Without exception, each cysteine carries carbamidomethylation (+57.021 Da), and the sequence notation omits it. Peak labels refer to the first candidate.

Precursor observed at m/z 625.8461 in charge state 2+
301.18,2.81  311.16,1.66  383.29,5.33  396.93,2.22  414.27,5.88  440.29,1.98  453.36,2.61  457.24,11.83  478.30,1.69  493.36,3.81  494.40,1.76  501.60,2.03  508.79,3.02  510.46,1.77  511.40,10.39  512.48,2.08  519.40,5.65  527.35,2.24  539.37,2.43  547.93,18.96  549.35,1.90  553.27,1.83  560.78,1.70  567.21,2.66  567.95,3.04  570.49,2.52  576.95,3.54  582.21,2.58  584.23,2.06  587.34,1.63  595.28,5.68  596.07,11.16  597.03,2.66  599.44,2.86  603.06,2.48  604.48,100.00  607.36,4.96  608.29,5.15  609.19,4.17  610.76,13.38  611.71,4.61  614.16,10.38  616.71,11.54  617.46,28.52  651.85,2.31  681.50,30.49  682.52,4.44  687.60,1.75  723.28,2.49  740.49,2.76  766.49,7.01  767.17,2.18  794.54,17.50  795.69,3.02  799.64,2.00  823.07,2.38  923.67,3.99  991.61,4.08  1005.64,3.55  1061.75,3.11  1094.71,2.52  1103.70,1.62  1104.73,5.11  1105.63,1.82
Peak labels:
383.29 → y3
440.29 → b4-NH3
457.24 → b4
493.36 → y4-H2O
511.40 → y4
512.48 → y4 M+1
519.40 → y9^2+
547.93 → y10^2+
570.49 → b5
599.44 → a6
607.36 → y5-NH3
616.71 → precursor-H2O^2+
681.50 → y6
682.52 → y6 M+1
740.49 → b7
794.54 → y7
795.69 → y7 M+1
923.67 → y8
1005.64 → b9
1094.71 → y10
1104.73 → b10
1105.63 → b10 M+1
Best match: [Carbamyl]-LGNELGIQHVK
Estimated confidence: strong
Modifications: carbamylation on the N-terminus
Calculated monoisotopic mass: 1249.6779 Da
Mass error: -0.2 ppm
Matched intensity: 37%
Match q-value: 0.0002
Protein: UDP-N-acetylmuramoylalanine--D-glutamate ligase (murD, Q03522)
Location: 389-399
Precursor neutral mass: 1249.678 Da
Order not shown by the fragments: G6-I7

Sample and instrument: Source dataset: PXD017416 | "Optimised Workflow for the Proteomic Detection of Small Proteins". Sample species: Bacillus subtilis subsp. subtilis str. 168. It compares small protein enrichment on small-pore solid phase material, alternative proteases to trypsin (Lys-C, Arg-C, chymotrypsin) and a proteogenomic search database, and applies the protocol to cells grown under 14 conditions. Conditions of this sample: strain: 168 trp+; material: cells; extract: Lys-C digest; method: LTQ Orbitrap Elite, CID. Proteins were proteolysed with trypsin. Peptides were fragmented with CID. Fragment masses are of low resolution, good to about 0.5 m/z.